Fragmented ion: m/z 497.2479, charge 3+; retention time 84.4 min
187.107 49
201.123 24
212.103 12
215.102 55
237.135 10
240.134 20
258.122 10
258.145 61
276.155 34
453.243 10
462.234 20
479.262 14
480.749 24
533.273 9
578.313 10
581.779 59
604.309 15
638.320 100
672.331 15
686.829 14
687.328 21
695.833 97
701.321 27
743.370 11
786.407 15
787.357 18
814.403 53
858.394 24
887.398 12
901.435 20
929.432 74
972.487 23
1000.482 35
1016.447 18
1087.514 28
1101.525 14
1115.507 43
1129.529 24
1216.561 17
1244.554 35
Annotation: 276.155 [y2 +EK], 462.234 [y3 +W], 533.273 [y4 +A], 604.309 [y5 +A], 480.749 [y8^2+ +RAE], 581.779 [y10^2+ +SD], 638.320 [y11^2+ +L], 695.833 [y12^2+ +D], 215.102 [b2 +VD], 258.145 [y2-18], 787.357 [y7-17], 686.829 [y12-18^2+], 187.107 [a2], 201.123 [int LS], 258.122 [int AW], 687.328 [y12-18^2+ M+1]
Match: VDLSDRAEAAWEK - 99%
Modified residues: none
Molecular formula: C64H100N18O23
Monoisotopic mass: 1488.7209 Da
Mass error: +0.7 ppm
Share of listed intensity explained: 52%
Bond coverage: 8 of 12
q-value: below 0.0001
Precursor neutral mass: 1488.722 Da
Order not fixed by the main ion series: S4-D5, R6-E8, E12-K13

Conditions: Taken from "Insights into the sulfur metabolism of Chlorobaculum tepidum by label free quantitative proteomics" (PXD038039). Organism of origin: Chlorobaculum tepidum TLS. Sample conditions: material: whole cell lysate; time: 20 hours post incubation. The peptides come from proteins digested with trypsin. Peptides were fragmented with HCD.